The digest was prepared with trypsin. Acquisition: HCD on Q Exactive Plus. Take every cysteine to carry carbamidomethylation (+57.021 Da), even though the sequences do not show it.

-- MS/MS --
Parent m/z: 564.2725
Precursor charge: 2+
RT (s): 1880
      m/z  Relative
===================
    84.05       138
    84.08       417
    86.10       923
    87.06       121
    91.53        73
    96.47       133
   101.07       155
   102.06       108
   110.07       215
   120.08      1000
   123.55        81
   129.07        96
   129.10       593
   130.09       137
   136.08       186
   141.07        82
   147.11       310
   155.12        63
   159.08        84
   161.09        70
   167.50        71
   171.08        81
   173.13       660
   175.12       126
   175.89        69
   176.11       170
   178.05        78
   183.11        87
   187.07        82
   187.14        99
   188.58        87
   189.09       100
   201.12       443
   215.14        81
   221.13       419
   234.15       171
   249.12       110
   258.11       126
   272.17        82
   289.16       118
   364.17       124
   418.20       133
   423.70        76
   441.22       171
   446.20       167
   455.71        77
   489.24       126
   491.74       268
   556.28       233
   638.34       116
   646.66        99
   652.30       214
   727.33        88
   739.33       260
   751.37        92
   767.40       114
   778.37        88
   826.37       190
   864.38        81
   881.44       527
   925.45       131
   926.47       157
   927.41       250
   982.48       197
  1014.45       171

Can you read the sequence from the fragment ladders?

The precursor ion at m/z 564.2725 carries charge 2+, so its neutral mass is 1126.530 Da.

y series, read from the C-terminus, starting from water plus a proton (19.018):
y1 175.12: +156.10 = R
y2 289.16: +114.04 = N
y3 418.20: +129.04 = E
y4 489.24: +71.04 = A
y5 652.30: +163.06 = Y
y6 739.33: +87.03 = S
y7 826.37: +87.04 = S
y8 927.41: +101.04 = T
y9 1014.45: +87.04 = S
Going from the last y ion to the whole peptide (MH+): 113.09 = L/I

For the matched peptide, LSTSSYAENR, the calculated mass is 1126.525 Da. Caveat: nothing in these steps tells L from I.

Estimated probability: 99%
Fragment assignments: immonium E-H2O = 84.05, immonium L/I = 86.10, immonium N = 87.06, immonium E = 102.06, immonium Y = 136.08, a2 = 173.13, y1 = 175.12, b2-H2O = 183.11, b2 = 201.12, y2 = 289.16, y3 = 418.20, y4 = 489.24, y5 = 652.30, y6 = 739.33, y7 = 826.37, y8 = 927.41, y9 = 1014.45